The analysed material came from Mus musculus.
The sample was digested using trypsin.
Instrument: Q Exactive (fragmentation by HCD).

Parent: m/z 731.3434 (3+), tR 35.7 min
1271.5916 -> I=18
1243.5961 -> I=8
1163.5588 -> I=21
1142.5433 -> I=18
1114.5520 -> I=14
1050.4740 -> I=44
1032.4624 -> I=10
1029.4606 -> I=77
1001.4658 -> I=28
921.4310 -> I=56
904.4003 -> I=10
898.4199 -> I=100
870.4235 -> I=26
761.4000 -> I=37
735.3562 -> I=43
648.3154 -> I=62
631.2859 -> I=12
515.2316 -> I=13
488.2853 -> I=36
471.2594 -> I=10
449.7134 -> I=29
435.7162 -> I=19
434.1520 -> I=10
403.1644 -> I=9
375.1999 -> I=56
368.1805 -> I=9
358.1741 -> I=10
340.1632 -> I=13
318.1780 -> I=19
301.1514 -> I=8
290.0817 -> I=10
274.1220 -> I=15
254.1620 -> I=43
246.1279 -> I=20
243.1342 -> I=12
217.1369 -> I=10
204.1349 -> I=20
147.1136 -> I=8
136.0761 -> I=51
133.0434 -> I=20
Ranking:
1. RPHETGGYMLEC[Carbamidomethyl]LC[Carbamidomethyl]LGNGK	secure, 99%
Formula: C91H146N28O29S3 | Monoisotopic mass: 2190.9973 Da | Mass error: +5.1 ppm | Share of listed intensity explained: 96% | Cleavages seen: 13 of 18 | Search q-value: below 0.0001 | From protein: Fibronectin (Fn1, P11276) | Protein's organism: Mus musculus | Measured neutral mass: 2191.008 Da | Order not fixed by the main ion series: R1-P2, H3-G7
Peak annotations:
133.04 C(cam) immonium
136.08 Y immonium
147.11 y1
204.13 y2
243.13 int LE
246.13 int C[Carbamidomethyl]L-CO
254.16 b2
274.12 int C[Carbamidomethyl]L
290.08 int EC[Carbamidomethyl]
301.15 y3-NH3
318.18 y3
358.17 y4-NH3
368.18 b7²⁺
375.20 y4
403.16 int LEC[Carbamidomethyl]
434.15 int C[Carbamidomethyl]LC[Carbamidomethyl]
449.71 b8²⁺
471.26 y5-NH3
488.29 y5
515.23 b9²⁺
631.29 y6-NH3
648.32 y6
735.36 b7
761.40 y7
870.42 a8
898.42 b8
904.40 y8-NH3
921.43 y8
1001.47 a9
1029.46 b9
1032.46 y9-H2O
1050.47 y9
1114.55 a10
1142.54 b10
1163.56 y10
1243.60 a11
1271.59 b11